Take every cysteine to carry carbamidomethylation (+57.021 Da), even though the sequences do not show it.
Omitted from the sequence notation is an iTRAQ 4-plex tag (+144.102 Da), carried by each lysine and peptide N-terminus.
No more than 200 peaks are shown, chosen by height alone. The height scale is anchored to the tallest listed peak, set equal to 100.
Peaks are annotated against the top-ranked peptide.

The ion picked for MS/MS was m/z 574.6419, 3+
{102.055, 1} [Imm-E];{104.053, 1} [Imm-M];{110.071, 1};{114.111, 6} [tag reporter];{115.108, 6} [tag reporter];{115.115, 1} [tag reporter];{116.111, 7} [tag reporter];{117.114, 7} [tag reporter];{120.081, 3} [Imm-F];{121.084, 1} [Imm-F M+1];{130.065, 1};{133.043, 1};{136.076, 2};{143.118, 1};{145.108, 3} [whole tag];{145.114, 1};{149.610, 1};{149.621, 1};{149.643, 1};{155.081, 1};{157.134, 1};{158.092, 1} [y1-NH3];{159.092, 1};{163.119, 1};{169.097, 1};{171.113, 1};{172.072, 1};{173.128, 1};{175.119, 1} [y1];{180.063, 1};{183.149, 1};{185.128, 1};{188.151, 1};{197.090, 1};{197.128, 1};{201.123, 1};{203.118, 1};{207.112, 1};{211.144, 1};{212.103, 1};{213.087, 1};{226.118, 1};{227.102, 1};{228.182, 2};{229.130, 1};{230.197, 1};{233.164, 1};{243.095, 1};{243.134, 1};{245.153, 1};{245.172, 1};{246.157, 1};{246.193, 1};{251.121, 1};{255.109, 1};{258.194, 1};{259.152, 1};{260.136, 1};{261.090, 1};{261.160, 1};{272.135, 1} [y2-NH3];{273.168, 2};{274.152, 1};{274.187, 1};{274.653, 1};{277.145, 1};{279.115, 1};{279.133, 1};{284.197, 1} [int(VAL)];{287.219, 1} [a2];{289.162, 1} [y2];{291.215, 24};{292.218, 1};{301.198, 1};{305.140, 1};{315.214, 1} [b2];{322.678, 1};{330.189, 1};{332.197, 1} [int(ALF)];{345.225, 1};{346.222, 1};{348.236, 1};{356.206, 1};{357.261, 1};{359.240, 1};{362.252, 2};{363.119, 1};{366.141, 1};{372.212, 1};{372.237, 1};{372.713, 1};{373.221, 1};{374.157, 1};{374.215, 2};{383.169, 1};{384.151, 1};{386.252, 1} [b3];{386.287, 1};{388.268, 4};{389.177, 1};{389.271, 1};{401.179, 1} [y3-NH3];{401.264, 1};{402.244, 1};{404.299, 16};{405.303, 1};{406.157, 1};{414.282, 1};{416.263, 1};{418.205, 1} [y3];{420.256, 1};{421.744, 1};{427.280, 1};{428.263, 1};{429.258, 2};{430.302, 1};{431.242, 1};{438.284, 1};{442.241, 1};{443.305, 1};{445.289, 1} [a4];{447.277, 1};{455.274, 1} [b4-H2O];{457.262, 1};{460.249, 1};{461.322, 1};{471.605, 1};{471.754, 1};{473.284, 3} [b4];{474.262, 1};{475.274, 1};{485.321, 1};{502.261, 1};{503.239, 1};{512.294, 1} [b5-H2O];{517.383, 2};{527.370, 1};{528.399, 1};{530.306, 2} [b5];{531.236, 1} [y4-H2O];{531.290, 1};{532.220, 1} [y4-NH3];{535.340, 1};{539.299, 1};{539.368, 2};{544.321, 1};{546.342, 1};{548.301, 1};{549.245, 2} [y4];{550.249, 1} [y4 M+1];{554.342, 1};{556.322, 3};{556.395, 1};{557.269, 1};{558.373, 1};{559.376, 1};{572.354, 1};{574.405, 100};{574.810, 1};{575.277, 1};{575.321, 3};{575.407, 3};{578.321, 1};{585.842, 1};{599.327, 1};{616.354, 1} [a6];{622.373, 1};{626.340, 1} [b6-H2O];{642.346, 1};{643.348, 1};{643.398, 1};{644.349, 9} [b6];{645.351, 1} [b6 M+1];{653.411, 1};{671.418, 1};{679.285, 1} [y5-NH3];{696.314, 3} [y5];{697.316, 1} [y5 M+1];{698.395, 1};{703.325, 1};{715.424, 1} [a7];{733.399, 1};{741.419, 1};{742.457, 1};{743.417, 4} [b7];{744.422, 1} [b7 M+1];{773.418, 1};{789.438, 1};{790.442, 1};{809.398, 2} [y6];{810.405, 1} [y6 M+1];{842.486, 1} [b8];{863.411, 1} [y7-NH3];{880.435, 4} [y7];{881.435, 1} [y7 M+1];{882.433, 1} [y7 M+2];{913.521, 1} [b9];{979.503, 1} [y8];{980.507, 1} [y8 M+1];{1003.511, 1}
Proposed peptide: GLASGNVVALFMENR, 0.99
Chemical formula: C72[13C]3H124N21[15N]O22S; Calculated mass: 1720.9052 Da; Error: -0.8 ppm; Intensity explained: 28%; Bond coverage: 13 of 14; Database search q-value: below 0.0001; Protein match: Long-chain fatty acid transport protein 4 (Slc27a4, Q91VE0); Protein's organism: Mus musculus; Residues the ladder does not order: G1-L2

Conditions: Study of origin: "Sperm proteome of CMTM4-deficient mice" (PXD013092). Derived from Mus musculus. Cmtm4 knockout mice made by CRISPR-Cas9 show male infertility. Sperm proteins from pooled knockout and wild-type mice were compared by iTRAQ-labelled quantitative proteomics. Sample conditions: material: sperm; itraq mix: Cmtm4 knockout and wild type. For digestion, trypsin was used. The instrument was Q Exactive.